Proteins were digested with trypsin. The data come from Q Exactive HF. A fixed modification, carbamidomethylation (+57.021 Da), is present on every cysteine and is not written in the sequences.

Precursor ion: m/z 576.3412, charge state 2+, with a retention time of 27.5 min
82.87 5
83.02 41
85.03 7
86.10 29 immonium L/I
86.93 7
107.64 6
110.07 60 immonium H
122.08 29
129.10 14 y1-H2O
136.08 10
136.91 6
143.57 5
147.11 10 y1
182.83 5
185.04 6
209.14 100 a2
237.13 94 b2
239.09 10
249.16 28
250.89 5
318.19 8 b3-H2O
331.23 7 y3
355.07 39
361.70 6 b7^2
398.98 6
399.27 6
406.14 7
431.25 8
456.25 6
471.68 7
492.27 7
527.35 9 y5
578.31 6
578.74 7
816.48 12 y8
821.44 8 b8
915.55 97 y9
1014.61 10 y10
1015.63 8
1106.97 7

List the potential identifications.
- HVVSTTPVLAK (confidence 99%)

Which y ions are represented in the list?
y1, y3, y5, y8, y9 and y10.

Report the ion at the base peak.
The peak at m/z 209.14 is a2: the first 2 residues (HV), charge 1+, minus CO.

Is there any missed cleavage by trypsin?
No site was missed.